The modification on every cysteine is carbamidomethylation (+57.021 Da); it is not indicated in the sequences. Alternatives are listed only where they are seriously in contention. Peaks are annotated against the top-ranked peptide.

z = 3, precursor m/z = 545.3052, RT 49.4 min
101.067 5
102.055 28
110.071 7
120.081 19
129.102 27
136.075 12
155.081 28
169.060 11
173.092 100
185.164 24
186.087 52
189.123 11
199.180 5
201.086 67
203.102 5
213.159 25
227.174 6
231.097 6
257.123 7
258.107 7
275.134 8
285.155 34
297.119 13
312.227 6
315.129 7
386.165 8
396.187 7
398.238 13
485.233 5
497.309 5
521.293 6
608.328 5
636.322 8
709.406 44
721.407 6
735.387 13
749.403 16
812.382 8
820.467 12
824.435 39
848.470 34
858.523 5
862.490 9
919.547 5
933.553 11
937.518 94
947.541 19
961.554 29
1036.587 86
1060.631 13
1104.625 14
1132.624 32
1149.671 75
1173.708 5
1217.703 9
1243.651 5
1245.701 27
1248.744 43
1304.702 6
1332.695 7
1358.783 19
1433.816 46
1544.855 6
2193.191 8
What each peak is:
102.055 immonium E
110.071 immonium H
173.092 a2
185.164 internal-VL-CO
186.087 internal-GQ
189.123 y2
199.180 internal-LL-CO
201.086 b2
213.159 internal-VL
227.174 internal-LL
258.107 b3
285.155 internal-GQV
297.119 internal-EGQ-H2O
312.227 internal-VLV
315.129 internal-EGQ
386.165 b4
398.238 internal-GQVL
485.233 b5
709.406 y7
824.435 y8
937.518 y9
1036.587 y10
1149.671 y11
1248.744 y12
1304.702 a13
1332.695 b13
1358.783 y13-H2O
1433.816 y14
1544.855 y15-H2O
Sequence: AEGQVLVLDGRGHLLG
Estimated probability: 99%
Runners-up: none close
Calculated monoisotopic mass: 1632.8948 Da
Mass error: -0.6 ppm
Bonds covered: 10 of 15
From protein: Large ribosomal subunit protein uL13 (Rpl13a, P19253)
Protein positions: 2-17
Species: Mus musculus
Precursor neutral mass: 1632.894 Da
Order not shown by the fragments: A1-E2, G10-H13, L15-G16

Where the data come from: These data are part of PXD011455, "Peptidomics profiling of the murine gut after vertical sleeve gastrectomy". Sample organism: Mus musculus. Conditions of this sample: extract: 80% acetonitrile supernatant, HLB solid phase extraction, reduced and alkylated peptides. Prep note: protease digestion skipped. Analysis was carried out on Q Exactive.